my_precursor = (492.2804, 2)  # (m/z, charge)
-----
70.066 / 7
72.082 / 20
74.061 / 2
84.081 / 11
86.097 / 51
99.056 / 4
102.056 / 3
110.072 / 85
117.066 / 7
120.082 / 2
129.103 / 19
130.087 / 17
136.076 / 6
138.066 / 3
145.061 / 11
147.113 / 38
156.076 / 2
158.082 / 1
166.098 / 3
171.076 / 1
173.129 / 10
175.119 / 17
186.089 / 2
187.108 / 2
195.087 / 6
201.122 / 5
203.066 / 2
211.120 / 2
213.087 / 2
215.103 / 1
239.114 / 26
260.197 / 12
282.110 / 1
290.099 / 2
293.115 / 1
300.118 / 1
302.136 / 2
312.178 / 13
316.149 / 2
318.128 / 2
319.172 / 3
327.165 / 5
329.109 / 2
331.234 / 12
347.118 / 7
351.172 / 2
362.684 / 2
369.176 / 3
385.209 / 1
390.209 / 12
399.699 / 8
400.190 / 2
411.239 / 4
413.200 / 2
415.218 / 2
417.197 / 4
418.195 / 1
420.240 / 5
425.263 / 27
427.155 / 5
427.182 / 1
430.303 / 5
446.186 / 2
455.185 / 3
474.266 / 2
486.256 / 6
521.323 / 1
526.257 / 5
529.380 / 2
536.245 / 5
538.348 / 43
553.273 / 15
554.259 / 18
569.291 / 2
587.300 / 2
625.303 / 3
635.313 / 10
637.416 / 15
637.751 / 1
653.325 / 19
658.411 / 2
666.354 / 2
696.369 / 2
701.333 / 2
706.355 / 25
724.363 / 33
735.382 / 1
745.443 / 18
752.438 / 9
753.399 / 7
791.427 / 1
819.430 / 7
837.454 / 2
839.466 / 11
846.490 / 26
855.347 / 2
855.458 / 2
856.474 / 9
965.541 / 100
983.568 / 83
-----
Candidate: HTSEVVAIK (prob. 0.99)
Modified residues: none
Chemical formula: C43H74N12O14
Calculated monoisotopic mass: 982.5447 Da
Precursor error: +1.5 ppm
Cleavages seen: 8 of 8
Source protein: Serine/threonine-protein kinase TAO3 (TAOK3, Q9H2K8)
Protein positions: 45-53
Precursor neutral mass: 982.546 Da
Order not fixed by the main ion series: none
Marked peaks: 147.11 y1+; 260.20 y2+; 331.23 y3+; 430.30 y4+; 529.38 y5+; 658.41 y6+; 745.44 y7+; 846.49 y8+; 239.11 b2+; 455.19 b4+; 554.26 b5+; 653.33 b6+; 327.17 b6++; 724.36 b7+; 362.68 b7++; 837.45 b8+; 129.10 y1-H2O+; 130.09 y1-NH3+; 536.25 b5-H2O+; 635.31 b6-H2O+; 706.36 b7-H2O+; 819.43 b8-H2O+; 211.12 a2+; 696.37 a7+; 300.12 internal-TSE-H2O; 316.15 internal-SEV; 318.13 internal-TSE; 415.22 internal-SEVV; 417.20 internal-TSEV; 72.08 immonium V; 74.06 immonium T; 84.08 immonium K-NH3; 86.10 immonium L/I; 102.06 immonium E; 110.07 immonium H
Looks chimeric with: GSSDVIIHR, 2+, precursor 492.27. Ions: 145.06 b2+; 175.12 y1+; 312.18 y2+; 347.12 b4+; 425.26 y3+; 446.19 b5+; 538.35 y4+; 637.42 y5+; 752.44 y6+

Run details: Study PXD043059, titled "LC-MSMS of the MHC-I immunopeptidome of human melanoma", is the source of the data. The biological source of the sample is Homo sapiens. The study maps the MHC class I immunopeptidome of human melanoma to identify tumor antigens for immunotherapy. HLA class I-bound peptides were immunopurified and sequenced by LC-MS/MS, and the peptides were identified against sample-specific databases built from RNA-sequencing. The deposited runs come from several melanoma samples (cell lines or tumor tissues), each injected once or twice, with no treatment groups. The sample: extract: MHC class I immunoprecipitated peptides. The experiment did not involve protease digestion of the sample. Mass spectrometer used: orbitrap.